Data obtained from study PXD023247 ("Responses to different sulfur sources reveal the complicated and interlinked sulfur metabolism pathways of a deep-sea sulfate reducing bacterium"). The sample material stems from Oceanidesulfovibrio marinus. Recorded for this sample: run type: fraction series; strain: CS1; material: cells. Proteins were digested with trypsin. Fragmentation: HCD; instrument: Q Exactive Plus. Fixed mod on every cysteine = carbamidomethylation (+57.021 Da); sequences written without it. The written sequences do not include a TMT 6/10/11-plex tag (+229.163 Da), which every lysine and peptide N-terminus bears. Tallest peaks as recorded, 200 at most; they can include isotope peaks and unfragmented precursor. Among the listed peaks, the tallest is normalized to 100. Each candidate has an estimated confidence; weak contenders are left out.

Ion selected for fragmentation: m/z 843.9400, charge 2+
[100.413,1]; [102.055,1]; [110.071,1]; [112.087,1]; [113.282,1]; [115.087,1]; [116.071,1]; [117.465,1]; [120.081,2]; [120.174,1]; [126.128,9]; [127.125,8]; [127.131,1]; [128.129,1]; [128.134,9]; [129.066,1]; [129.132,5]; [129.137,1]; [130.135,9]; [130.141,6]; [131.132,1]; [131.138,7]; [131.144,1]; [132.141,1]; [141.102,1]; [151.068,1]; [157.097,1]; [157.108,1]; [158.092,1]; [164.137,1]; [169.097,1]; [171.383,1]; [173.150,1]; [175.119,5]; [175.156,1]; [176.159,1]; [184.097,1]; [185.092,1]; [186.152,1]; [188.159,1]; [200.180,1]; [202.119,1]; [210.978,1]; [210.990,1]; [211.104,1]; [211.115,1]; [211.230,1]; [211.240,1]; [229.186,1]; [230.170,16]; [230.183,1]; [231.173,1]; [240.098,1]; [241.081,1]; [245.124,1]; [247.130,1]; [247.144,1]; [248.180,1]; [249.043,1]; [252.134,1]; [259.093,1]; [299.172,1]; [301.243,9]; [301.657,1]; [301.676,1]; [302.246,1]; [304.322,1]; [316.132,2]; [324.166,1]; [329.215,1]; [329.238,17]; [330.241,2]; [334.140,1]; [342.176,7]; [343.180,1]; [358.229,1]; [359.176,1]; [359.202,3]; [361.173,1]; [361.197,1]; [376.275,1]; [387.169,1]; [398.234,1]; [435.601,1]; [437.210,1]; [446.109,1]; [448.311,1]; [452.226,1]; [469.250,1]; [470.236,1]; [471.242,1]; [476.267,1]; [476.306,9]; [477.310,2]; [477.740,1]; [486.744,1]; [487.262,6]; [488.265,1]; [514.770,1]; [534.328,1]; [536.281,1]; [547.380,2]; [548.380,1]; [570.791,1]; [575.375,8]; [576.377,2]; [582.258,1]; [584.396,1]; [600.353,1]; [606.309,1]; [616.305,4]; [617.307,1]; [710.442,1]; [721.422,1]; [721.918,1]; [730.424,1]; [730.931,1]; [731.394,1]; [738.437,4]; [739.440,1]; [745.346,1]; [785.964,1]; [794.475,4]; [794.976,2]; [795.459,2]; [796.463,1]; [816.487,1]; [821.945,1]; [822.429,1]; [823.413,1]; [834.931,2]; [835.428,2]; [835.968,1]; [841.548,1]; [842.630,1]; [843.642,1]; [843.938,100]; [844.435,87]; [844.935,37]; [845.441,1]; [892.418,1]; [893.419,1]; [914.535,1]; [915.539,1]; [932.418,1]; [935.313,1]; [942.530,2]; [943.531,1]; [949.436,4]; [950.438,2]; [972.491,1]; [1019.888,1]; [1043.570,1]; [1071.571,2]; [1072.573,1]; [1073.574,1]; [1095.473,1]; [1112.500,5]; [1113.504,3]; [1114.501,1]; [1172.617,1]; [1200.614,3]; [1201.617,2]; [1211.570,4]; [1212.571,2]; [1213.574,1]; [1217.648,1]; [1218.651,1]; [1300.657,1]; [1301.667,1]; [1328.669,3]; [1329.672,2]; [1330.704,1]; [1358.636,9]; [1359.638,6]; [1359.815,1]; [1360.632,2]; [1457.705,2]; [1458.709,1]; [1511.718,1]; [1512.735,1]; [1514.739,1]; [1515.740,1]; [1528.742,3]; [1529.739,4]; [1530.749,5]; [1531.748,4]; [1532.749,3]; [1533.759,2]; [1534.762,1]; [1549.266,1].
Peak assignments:
102.055	imm E
112.087	imm R-NH3
120.081	imm F
126.128	reporter
127.125	reporter
127.131	reporter
128.129	reporter
128.134	reporter
129.132	reporter
129.137	reporter
130.135	reporter
130.141	reporter
131.132	reporter
131.138	reporter
131.144	reporter
132.141	reporter M+1
157.097	internal PS-CO
157.108	y1-H2O
158.092	y1-NH3
175.119	y1
185.092	internal PS
230.170	tag ion
231.173	tag ion M+1
241.081	internal EE-H2O
245.124	y2-NH3
247.144	internal FV
259.093	internal EE
301.243	a1
302.246	a1 M+1
316.132	internal GFE-H2O
329.238	b1
330.241	b1 M+1
334.140	internal GFE
342.176	y3-NH3
343.180	y3-NH3 M+1
359.202	y3
448.311	a2
469.250	y4-H2O
470.236	y4-NH3
471.242	y4-NH3 M+1
476.306	b2
477.310	b2 M+1
487.262	y4
488.265	y4 M+1
547.380	a3
548.380	a3 M+1
575.375	b3
576.377	b3 M+1
616.305	y5
617.307	y5 M+1
710.442	a4
738.437	b4
739.440	b4 M+1
745.346	y6
795.459	b5
796.463	b5 M+1
834.931	parent-H2O^2
835.428	parent-NH3^2
843.938	parent^2
844.435	parent^2 M+1
844.935	parent^2 M+2
845.441	parent^2 M+3
892.418	y7
893.419	y7 M+1
914.535	a6
915.539	a6 M+1
932.418	y8-NH3
942.530	b6
943.531	b6 M+1
949.436	y8
950.438	y8 M+1
1043.570	a7
1071.571	b7
1072.573	b7 M+1
1073.574	b7 M+2
1095.473	y9-NH3
1112.500	y9
1113.504	y9 M+1
1114.501	y9 M+2
1172.617	a8
1200.614	b8
1201.617	b8 M+1
1211.570	y10
1212.571	y10 M+1
1213.574	y10 M+2
1328.669	b9
1329.672	b9 M+1
1358.636	y11
1359.638	y11 M+1
1360.632	y11 M+2
Proposed peptide: VFVYGFEEQPSR (prob. 99%)
Formula: C76[13C]4H116N17[15N]O22
Calculated mass: 1685.8616 Da
Precursor error: +2.3 ppm
Matched intensity: 85%
Bond coverage: 10 of 11
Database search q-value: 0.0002
Order not fixed by the main ion series: P10-S11